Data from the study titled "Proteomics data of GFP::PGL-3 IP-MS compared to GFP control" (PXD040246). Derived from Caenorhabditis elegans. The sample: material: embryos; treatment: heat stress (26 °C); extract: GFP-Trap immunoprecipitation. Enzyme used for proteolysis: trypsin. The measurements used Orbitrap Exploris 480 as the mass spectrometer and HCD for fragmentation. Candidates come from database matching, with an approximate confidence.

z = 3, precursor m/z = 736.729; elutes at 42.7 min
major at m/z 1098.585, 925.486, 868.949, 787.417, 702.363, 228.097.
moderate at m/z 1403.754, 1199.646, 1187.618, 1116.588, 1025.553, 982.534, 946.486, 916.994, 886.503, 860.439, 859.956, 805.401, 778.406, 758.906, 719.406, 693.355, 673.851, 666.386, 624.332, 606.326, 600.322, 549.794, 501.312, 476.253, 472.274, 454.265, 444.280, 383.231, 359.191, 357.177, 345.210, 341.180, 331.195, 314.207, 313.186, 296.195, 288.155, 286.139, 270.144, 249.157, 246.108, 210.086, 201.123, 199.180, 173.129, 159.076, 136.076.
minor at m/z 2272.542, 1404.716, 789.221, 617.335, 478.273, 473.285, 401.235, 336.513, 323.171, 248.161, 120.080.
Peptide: ASSLLYGLGFTPDEQKRPTK
Match confidence: very high
Elemental formula: C99H158N26O31
Calculated monoisotopic mass: 2207.1586 Da
Intensity explained: 78%
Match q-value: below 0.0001
Protein match: ABC transporter domain-containing protein (abcf-3, Q20306)
Protein's organism: Caenorhabditis elegans
Measured neutral mass: 2207.165 Da
Annotated peaks: y2 at 248.16 | y3 at 345.21 | y4 at 501.31 | y7 at 886.50 | y9 at 1098.59 | y9^2+ at 549.79 | y10 at 1199.65 | y10^2+ at 600.32 | y11^2+ at 673.85 | y12^2+ at 702.36 | y13^2+ at 758.91 | y14^2+ at 787.42 | y15^2+ at 868.95 | y16^2+ at 925.49 | y18^2+ at 1025.55 | b2 at 159.08 | b3 at 246.11 | b4 at 359.19 | b5 at 472.27 | y12-H2O^2+ at 693.36 | y14-H2O^2+ at 778.41 | y15-H2O^2+ at 859.96 | y15-NH3^2+ at 860.44 | y16-NH3^2+ at 916.99 | b3-H2O at 228.10 | b4-H2O at 341.18 | b5-H2O at 454.27 | b6-H2O at 617.34 | a4 at 331.20 | a5 at 444.28 | internal SL-CO at 173.13 | internal SL at 201.12 | internal SSL-H2O at 270.14 | internal SSL at 288.16 | internal SLL-H2O at 296.20 | internal SLL at 314.21 | internal SSLL at 401.24 | imm. F at 120.08 | imm. Y at 136.08